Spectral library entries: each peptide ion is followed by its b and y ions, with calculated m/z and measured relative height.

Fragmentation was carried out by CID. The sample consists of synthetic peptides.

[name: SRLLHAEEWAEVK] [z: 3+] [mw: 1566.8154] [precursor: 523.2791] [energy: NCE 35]
ProductMz,rel. int.,ion
244.140,1,b2
246.181,26,y2
304.187,28,b5^2+
316.674,1,y5^2+
339.706,13,b6^2+
357.224,3,b3
375.224,11,y3
404.227,19,b7^2+
445.716,2,y7^2+
446.261,6,y4
468.749,14,b8^2+
470.309,17,b4
481.235,6,y8^2+
549.764,3,y9^2+
561.788,15,b9^2+
597.307,30,b10^2+
606.306,3,y10^2+
607.367,21,b5
632.340,15,y5
661.828,100,b11^2+
662.848,33,y11^2+
678.405,7,b6
711.362,13,b12^2+
761.383,19,y6
807.447,3,b7
890.425,11,y7
936.490,4,b8
961.463,11,y8
1122.569,1,b9
$$$$

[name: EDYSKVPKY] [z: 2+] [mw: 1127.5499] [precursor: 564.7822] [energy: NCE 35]
ProductMz,rel. int.,ion
182.081,13,y1
245.077,11,b2
310.176,13,y2
361.216,3,y6^2+
361.671,7,b6^2+
407.229,100,y3
408.140,22,b3
442.747,71,y7^2+
474.245,32,b8^2+
495.172,6,b4
500.261,21,y8^2+
506.297,27,y4
623.267,16,b5
634.392,14,y5
721.424,28,y6
722.336,67,b6
819.388,6,b7
884.488,20,y7
947.483,9,b8
999.515,1,y8
$$$$

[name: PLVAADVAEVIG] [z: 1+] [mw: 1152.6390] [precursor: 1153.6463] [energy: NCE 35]
ProductMz,rel. int.,ion
452.287,1,b5
567.314,7,b6
666.382,9,b7
737.419,7,b8
866.462,32,b9
965.530,100,b10
1078.614,82,b11
$$$$

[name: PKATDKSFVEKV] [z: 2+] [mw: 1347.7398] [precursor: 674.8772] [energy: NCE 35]
ProductMz,rel. int.,ion
226.155,9,b2
246.181,8,y2
297.192,4,b3
364.701,1,b7^2+
375.224,4,y3
398.240,3,b4
438.235,2,b8^2+
474.292,4,y4
487.769,3,b9^2+
513.267,27,b5
526.785,3,y9^2+
552.290,19,b10^2+
562.303,6,y10^2+
616.338,100,b11^2+
621.361,7,y5
626.351,17,y11^2+
641.362,9,b6
708.393,6,y6
836.488,34,y7
875.462,6,b8
951.515,5,y8
974.531,29,b9
1052.562,12,y9
1103.573,46,b10
1123.599,40,y10
1251.694,2,y11
$$$$

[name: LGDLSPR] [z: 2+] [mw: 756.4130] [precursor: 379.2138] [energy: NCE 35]
ProductMz,rel. int.,ion
171.113,33,b2
175.119,2,y1
272.172,22,y2
286.140,53,b3
294.161,5,y5^2+
359.204,93,y3
399.224,26,b4
472.288,43,y4
486.256,8,b5
587.315,100,y5
644.336,63,y6
$$$$

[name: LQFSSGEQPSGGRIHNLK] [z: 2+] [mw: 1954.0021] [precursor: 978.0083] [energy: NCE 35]
ProductMz,rel. int.,ion
374.240,7,y3
389.218,2,b3
511.299,9,y4
539.809,4,y10^2+
563.282,2,b5
603.839,4,y11^2+
620.304,2,b6
624.383,7,y5
666.321,4,b13^2+
696.871,4,y13^2+
740.387,9,y14^2+
749.346,13,b7
780.484,4,y6
783.903,22,y15^2+
791.392,16,b15^2+
837.505,4,y7
848.414,60,b16^2+
857.437,42,y16^2+
877.405,18,b8
894.527,13,y8
904.956,76,b17^2+
921.466,9,y17^2+
981.559,2,y9
1061.490,24,b10
1078.612,100,y10
1118.511,4,b11
1206.670,31,y11
1331.634,13,b13
1335.713,7,y12
1392.734,13,y13
1444.718,16,b14
1479.766,9,y14
1566.798,7,y15
1581.777,22,b15
1695.820,4,b16
1713.867,9,y16
$$$$

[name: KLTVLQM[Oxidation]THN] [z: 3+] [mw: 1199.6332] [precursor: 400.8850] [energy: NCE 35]
ProductMz,rel. int.,ion
133.061,4,y1
186.087,1,y3^2+
242.186,17,b2
259.605,11,y4^2+
270.120,5,y2
278.197,28,b5^2+
323.634,35,y5^2+
342.226,72,b6^2+
343.234,14,b3
371.167,42,y3
380.176,34,y6^2+
415.744,26,b7^2+
429.711,10,y7^2+
442.302,100,b4
466.268,2,b8^2+
480.234,14,y8^2+
518.203,78,y4
534.797,12,b9^2+
536.776,13,y9^2+
555.386,55,b5
646.261,28,y5
683.445,8,b6
$$$$